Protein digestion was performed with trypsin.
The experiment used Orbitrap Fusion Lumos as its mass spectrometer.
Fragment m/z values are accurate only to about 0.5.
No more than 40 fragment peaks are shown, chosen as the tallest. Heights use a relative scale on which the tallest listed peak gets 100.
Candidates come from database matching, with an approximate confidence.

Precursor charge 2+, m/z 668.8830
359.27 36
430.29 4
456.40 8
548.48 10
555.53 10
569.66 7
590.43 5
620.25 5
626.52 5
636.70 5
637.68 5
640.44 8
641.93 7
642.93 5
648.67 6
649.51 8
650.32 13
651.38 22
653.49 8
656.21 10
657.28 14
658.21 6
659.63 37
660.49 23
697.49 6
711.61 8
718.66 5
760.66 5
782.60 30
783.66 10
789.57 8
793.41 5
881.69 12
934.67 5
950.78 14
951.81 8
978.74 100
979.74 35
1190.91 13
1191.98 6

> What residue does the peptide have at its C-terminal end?
Lysine (K)

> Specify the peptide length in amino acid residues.
Length: 13 residues.

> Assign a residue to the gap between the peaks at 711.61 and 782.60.
It works out to 70.99, which fits alanine (A) (residue mass 71.04).

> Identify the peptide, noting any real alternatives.
ARLDAIAAPVPDK
Posterior probability: 99%

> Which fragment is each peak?
y3 359.27; y5 555.53; y6 626.52; y7 697.49; y9 881.69; b4 456.40; b6 640.44; b7 711.61; b8 782.60; b10 978.74; b12 1190.91; a10 950.78; parent-H2O²⁺ 659.63; b8 iso1 783.66; b10 iso1 979.74; b12 iso1 1191.98

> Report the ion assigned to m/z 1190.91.
The ion observed at m/z 1190.91 is b12. It represents the first 12 residues (ARLDAIAAPVPD), charge 1+.

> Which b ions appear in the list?
b4, b6, b7, b8, b10 and b12.